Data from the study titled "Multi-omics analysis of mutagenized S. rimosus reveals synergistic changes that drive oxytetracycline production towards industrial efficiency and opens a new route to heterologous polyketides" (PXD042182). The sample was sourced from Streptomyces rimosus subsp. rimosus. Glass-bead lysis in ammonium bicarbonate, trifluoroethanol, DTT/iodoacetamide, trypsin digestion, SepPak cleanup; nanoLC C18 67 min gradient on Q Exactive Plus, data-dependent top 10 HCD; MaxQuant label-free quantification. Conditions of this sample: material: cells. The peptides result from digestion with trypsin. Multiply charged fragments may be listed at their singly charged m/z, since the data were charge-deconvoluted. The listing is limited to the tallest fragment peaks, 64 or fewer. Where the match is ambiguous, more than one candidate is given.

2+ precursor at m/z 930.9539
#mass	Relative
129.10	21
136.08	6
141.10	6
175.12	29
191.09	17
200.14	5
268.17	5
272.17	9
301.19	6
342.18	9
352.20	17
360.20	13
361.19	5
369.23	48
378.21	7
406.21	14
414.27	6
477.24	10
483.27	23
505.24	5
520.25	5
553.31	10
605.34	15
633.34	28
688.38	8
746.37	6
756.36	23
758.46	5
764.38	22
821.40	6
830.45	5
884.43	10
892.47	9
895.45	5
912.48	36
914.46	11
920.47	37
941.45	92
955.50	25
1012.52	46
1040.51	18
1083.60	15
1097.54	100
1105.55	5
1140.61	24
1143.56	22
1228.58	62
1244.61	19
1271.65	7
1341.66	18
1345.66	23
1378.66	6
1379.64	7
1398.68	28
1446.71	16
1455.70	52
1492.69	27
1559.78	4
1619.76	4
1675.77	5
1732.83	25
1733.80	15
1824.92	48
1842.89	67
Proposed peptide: KGGYGGLMGVGQGSENPPR
Confidence: firm
Also possible: none found
Modifications: none
Calculated monoisotopic mass: 1859.8948 Da
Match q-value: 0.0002
Protein match: Probable cytosol aminopeptidase (pepA, A0ABY3Z7W7)
Residues: 238-256
Protein's organism: Streptomyces rimosus
Order not fixed by the main ion series: G3-Y4, G13-E15
Peaks accounted for: y1 at 175.12; y2 at 272.17; y3 at 369.23; y4 at 483.27; y7 at 756.36; y8 at 884.43; y9 at 941.45; y10 at 1040.51; y11 at 1097.54; y12 at 1228.58; y13 at 1341.66; y14 at 1398.68; y15 at 1455.70; y17 at 1675.77; y18 at 1732.83; b4 at 406.21; b6 at 520.25; b7 at 633.34; b8 at 764.38; b9 at 821.40; b10 at 920.47; b12 at 1105.55; b15 at 1378.66; b16 at 1492.69; y3-NH3 at 352.20; b8-H2O at 746.37; a4 at 378.21; a7 at 605.34; a10 at 892.47; int. GVGQ at 342.18; imm(Y) at 136.08